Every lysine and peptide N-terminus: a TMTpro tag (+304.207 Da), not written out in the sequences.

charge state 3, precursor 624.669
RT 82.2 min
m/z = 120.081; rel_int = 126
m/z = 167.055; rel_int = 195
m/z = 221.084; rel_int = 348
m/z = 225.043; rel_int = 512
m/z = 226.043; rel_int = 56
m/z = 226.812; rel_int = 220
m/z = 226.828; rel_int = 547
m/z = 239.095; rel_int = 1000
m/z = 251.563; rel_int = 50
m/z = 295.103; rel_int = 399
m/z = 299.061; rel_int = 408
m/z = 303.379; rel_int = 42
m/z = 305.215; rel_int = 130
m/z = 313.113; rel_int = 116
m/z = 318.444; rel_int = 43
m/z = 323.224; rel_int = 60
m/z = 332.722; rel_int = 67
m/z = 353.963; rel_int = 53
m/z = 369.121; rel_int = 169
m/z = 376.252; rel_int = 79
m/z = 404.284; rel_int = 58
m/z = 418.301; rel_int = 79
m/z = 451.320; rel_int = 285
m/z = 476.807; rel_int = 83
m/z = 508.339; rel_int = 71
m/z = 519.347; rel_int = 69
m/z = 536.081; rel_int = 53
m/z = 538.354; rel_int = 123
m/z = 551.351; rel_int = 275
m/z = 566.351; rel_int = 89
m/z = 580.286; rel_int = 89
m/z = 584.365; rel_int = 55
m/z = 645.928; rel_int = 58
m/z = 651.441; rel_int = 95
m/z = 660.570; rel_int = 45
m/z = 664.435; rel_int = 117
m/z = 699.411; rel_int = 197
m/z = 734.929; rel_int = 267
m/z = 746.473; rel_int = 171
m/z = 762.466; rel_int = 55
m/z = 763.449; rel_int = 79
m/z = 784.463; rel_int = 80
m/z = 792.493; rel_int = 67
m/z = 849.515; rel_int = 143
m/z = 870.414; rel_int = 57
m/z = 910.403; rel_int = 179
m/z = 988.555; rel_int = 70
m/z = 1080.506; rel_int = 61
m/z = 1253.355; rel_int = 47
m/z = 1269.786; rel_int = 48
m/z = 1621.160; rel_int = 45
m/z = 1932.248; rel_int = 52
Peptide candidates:
* VFLQGLGSADNW(kyn)TR: 0.35
Measured neutral mass: 1870.985 Da
Peak labels:
m/z = 120.081; rel_int = 126; assignment = immonium F
m/z = 167.055; rel_int = 195; assignment = none
m/z = 221.084; rel_int = 348; assignment = none
m/z = 225.043; rel_int = 512; assignment = none
m/z = 226.043; rel_int = 56; assignment = none
m/z = 226.812; rel_int = 220; assignment = none
m/z = 226.828; rel_int = 547; assignment = none
m/z = 239.095; rel_int = 1000; assignment = none
m/z = 251.563; rel_int = 50; assignment = none
m/z = 295.103; rel_int = 399; assignment = none
m/z = 299.061; rel_int = 408; assignment = none
m/z = 303.379; rel_int = 42; assignment = none
m/z = 305.215; rel_int = 130; assignment = cleaved tag
m/z = 313.113; rel_int = 116; assignment = none
m/z = 318.444; rel_int = 43; assignment = none
m/z = 323.224; rel_int = 60; assignment = none
m/z = 332.722; rel_int = 67; assignment = none
m/z = 353.963; rel_int = 53; assignment = none
m/z = 369.121; rel_int = 169; assignment = none
m/z = 376.252; rel_int = 79; assignment = none
m/z = 404.284; rel_int = 58; assignment = b1
m/z = 418.301; rel_int = 79; assignment = none
m/z = 451.320; rel_int = 285; assignment = none
m/z = 476.807; rel_int = 83; assignment = none
m/z = 508.339; rel_int = 71; assignment = none
m/z = 519.347; rel_int = 69; assignment = none
m/z = 536.081; rel_int = 53; assignment = none
m/z = 538.354; rel_int = 123; assignment = none
m/z = 551.351; rel_int = 275; assignment = b2
m/z = 566.351; rel_int = 89; assignment = none
m/z = 580.286; rel_int = 89; assignment = y4
m/z = 584.365; rel_int = 55; assignment = none
m/z = 645.928; rel_int = 58; assignment = none
m/z = 651.441; rel_int = 95; assignment = none
m/z = 660.570; rel_int = 45; assignment = none
m/z = 664.435; rel_int = 117; assignment = b3
m/z = 699.411; rel_int = 197; assignment = none
m/z = 734.929; rel_int = 267; assignment = none
m/z = 746.473; rel_int = 171; assignment = none
m/z = 762.466; rel_int = 55; assignment = none
m/z = 763.449; rel_int = 79; assignment = none
m/z = 784.463; rel_int = 80; assignment = none
m/z = 792.493; rel_int = 67; assignment = b4
m/z = 849.515; rel_int = 143; assignment = b5
m/z = 870.414; rel_int = 57; assignment = none
m/z = 910.403; rel_int = 179; assignment = y8
m/z = 988.555; rel_int = 70; assignment = none
m/z = 1080.506; rel_int = 61; assignment = y10
m/z = 1253.355; rel_int = 47; assignment = none
m/z = 1269.786; rel_int = 48; assignment = none
m/z = 1621.160; rel_int = 45; assignment = none
m/z = 1932.248; rel_int = 52; assignment = none

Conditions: Digested with trypsin. Mass spectrometer: Orbitrap Fusion Lumos.